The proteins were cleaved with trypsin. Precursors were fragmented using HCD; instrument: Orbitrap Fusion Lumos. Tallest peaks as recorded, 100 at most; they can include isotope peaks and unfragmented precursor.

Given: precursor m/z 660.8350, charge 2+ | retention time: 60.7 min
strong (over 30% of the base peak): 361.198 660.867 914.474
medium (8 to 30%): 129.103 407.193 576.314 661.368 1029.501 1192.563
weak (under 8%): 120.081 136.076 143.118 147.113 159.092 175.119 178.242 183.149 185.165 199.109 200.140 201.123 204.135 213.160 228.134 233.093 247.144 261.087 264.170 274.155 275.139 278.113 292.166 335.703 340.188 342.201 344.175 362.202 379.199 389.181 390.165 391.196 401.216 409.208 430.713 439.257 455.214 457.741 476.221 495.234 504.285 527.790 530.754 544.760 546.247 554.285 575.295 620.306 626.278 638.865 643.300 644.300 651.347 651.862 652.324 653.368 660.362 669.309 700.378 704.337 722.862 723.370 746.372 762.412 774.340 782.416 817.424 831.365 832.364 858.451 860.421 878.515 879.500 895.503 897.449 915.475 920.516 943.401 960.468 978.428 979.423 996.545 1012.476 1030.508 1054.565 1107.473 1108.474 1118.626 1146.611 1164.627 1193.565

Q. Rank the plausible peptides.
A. KYDPLEVDWR
ID confidence: secure

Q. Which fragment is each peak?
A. 175.119: y1 | 361.198: y2 | 476.221: y3 | 575.295: y4 | 704.337: y5 | 817.424: y6 | 914.474: y7 | 457.741: y7++ | 1029.501: y8 | 1192.563: y9 | 292.166: b2 | 407.193: b3 | 746.372: b6 | 960.468: b8 | 344.175: y2-NH3 | 897.449: y7-NH3 | 1012.476: y8-NH3 | 274.155: b2-H2O | 275.139: b2-NH3 | 389.181: b3-H2O | 390.165: b3-NH3 | 264.170: a2 | 379.199: a3 | 652.324: precursor-NH3++ | 340.188: internal PLE | 342.201: internal LEV | 439.257: internal PLEV | 455.214: internal DPLE | 554.285: internal PLEVD | 136.076: Y immonium | 159.092: W immonium | 362.202: y2 13C | 915.475: y7 13C | 1030.508: y8 13C | 1193.565: y9 13C

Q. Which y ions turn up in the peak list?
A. y1, y2, y3, y4, y5, y6, y7, y8 and y9.